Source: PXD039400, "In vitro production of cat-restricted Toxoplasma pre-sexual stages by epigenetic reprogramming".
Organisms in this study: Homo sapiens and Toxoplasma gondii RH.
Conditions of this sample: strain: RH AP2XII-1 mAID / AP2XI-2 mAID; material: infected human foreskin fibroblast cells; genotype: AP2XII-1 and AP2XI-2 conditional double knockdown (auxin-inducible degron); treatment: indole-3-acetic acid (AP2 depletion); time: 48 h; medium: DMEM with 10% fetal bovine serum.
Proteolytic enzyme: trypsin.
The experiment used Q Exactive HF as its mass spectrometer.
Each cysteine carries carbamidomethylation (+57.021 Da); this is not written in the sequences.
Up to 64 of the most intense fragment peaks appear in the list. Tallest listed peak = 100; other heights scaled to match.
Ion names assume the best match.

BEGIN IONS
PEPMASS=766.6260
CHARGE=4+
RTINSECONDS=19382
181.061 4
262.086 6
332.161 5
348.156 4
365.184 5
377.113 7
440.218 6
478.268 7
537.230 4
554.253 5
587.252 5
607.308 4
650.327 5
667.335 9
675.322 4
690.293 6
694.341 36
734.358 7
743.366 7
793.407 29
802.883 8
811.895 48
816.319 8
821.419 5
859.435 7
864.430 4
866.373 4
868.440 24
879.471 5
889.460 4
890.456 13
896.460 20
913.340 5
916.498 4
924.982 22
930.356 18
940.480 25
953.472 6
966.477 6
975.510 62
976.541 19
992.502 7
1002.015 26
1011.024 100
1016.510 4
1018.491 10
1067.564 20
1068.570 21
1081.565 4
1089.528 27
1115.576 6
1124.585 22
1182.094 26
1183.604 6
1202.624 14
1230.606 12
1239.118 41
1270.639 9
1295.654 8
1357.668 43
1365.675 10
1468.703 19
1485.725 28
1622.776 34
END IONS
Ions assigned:
365.184 → y2
478.268 → y3
607.308 → y4
694.341 → y5
793.407 → y6
940.480 → y7
1068.570 → y8
1183.604 → y9
1270.639 → y10
1357.668 → y11
1485.725 → y12
743.366 → y12^2
1622.776 → y13
811.895 → y13^2
868.440 → y14^2
924.982 → y15^2
975.510 → y16^2
1011.024 → y17^2
1067.564 → y18^2
1124.585 → y19^2
1182.094 → y20^2
1239.118 → y21^2
1295.654 → y22^2
896.460 → y23^3
262.086 → b2
377.113 → b3
587.252 → b5
816.319 → b7
930.356 → b8
348.156 → y2-17
1468.703 → y12-17
734.358 → y12-18^2
802.883 → y13-18^2
859.435 → y14-18^2
1002.015 → y17-18^2
1115.576 → y19-18^2
1230.606 → y21-17^2
913.340 → b8-17
332.161 → int(LW[+31.9898])
440.218 → int(DPLN)
Proposed peptide: NM[+15.9949]DPLNDNIATLLHQSSDKFVSELW[+31.9898]K, probability 0.90
Modifications: oxidation on M2 and dioxidation on W25 | Chemical formula: C133H207N35O46S | Precursor error: +3.1 ppm | Explained intensity: 81% | Observed mass: 3062.475 Da | Residues whose order the peaks leave open: N1-M2, W25-K26